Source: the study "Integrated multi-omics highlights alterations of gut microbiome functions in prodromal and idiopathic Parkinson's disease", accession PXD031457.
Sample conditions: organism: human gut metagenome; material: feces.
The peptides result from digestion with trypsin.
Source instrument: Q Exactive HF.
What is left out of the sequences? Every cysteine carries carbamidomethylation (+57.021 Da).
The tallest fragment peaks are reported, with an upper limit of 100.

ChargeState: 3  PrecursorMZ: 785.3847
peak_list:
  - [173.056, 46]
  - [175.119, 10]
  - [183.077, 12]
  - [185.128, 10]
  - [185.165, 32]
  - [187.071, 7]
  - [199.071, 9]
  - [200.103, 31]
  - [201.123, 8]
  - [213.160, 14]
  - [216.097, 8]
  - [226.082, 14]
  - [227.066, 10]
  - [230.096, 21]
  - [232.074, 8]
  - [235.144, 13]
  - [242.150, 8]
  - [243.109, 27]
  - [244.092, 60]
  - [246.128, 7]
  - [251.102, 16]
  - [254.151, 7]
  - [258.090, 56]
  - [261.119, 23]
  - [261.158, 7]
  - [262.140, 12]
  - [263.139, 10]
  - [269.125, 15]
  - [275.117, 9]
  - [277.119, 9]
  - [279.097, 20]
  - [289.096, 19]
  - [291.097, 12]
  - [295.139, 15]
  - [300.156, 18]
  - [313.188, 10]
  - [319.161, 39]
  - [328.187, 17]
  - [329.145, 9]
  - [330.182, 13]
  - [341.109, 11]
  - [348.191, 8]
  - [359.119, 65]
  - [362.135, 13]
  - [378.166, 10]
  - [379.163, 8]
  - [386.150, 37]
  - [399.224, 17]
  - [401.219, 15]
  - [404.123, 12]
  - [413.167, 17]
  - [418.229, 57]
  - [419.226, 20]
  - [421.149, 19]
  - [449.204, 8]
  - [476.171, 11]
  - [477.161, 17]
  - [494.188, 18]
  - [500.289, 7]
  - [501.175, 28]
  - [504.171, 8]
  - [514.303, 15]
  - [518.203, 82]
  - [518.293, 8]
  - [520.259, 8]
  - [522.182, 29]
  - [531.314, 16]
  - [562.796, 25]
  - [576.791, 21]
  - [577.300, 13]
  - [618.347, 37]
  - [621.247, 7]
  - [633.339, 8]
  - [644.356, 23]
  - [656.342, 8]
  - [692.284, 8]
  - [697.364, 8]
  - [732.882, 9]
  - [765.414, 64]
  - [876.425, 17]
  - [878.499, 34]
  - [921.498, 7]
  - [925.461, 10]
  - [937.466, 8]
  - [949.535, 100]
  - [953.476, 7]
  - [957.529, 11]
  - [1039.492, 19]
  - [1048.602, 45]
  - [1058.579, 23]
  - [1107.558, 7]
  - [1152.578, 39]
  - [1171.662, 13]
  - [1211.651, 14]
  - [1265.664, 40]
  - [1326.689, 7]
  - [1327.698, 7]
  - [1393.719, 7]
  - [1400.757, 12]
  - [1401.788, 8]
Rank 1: AQFEQLAHNLIQACLVPCQN 0.99
Elemental formula: C101H160N30O31S2; Calculated mass: 2353.1307 Da; Error: +0.7 ppm; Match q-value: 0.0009; Stretches of unproven order: A1-Q2, F3-N9, C14-V16, Q19-N20
Fragment annotation:
518.203,y4
244.092,y2-NH3
1265.664,b11
1152.578,b10
386.150,internal PCQ
200.103,b2
501.175,y4-NH3
243.109,y2-H2O
261.119,y2
576.791,b10(2+)
1039.492,b9
421.149,y3
404.123,y3-NH3
183.077,b2-NH3
313.188,internal QLA
732.882,b13(2+)
633.339,b11(2+)
697.364,b12(2+)
1393.719,b12